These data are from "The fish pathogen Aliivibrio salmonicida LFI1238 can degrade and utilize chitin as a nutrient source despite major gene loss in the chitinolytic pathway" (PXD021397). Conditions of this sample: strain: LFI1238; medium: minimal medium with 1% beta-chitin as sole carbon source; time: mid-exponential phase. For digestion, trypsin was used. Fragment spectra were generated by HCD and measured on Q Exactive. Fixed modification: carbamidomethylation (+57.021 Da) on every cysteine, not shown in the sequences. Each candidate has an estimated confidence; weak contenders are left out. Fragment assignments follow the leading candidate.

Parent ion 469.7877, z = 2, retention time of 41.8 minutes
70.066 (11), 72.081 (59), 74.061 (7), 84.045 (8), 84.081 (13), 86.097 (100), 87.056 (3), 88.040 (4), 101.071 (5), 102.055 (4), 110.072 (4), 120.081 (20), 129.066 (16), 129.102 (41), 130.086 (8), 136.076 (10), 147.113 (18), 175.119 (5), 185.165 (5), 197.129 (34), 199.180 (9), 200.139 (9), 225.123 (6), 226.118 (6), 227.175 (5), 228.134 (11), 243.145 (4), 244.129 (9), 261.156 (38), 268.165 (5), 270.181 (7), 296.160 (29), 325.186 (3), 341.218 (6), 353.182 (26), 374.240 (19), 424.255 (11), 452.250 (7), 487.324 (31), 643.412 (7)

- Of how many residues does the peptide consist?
  It has 9 residues.

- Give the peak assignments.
  imm. V: 72.081
a1: 84.045
imm. K-NH3: 84.081
imm. L/I: 86.097
imm. N: 87.056
imm. Q: 101.071
int AG: 129.066
y1-H2O: 129.102
y1-NH3: 130.086
y1: 147.113
a2: 197.129
int II-CO: 199.180
int IN-CO: 200.139
b2: 225.123
int II: 227.175
int IN: 228.134
y2-H2O: 243.145
y2-NH3: 244.129
y2: 261.156
a3: 268.165
int GVI: 270.181
b3: 296.160
a4: 325.186
int IIN: 341.218
b4: 353.182
y3: 374.240
a5: 424.255
b5: 452.250
y4: 487.324
y6: 643.412

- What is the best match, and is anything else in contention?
  (pyro)-QIAGVIINK
Probability: 0.99
Lower-ranked matches: none found

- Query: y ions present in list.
  y1, y2, y3, y4 and y6.

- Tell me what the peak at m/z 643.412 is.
  Assignment for m/z 643.412: y6, i.e. the last 6 residues (GVIINK), charge 1+.

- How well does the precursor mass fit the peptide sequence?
  Calculated m/z: 469.7871; error: +1.3 ppm.